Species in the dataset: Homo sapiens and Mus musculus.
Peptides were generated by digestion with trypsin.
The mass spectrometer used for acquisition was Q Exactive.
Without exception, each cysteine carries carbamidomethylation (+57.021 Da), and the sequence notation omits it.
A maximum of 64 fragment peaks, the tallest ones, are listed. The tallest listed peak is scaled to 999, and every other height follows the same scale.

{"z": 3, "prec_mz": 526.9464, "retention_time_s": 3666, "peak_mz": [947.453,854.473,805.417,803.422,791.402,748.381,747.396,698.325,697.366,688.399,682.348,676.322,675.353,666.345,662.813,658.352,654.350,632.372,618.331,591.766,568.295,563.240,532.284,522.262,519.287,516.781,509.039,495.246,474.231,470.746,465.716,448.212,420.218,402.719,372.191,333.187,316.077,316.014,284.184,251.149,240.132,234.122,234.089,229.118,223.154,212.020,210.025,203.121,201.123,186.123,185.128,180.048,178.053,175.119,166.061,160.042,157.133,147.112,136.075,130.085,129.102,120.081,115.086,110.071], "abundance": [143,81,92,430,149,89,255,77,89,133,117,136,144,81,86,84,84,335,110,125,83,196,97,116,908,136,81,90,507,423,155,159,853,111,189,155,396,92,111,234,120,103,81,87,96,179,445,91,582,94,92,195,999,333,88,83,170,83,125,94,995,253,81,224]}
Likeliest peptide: KQKEGNFDIVSGTR
Probability: 90%
Competing matches: nothing close
Modifications: none
Monoisotopic mass: 1577.8162 Da
Mass error: +0.8 ppm
Matched intensity: 30%
Backbone bonds with an ion: 6 of 13
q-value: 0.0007
Ions assigned: b2-H2O 2+ at 120.081, y1 at 175.119, b2-NH3 at 240.132, y3 at 333.187, y4 at 420.218, b8-NH3 2+ at 465.716, b8 2+ at 474.231, y5 at 519.287, b9-NH3 2+ at 522.262, y6 at 632.372, y7 at 747.396, b8 at 947.453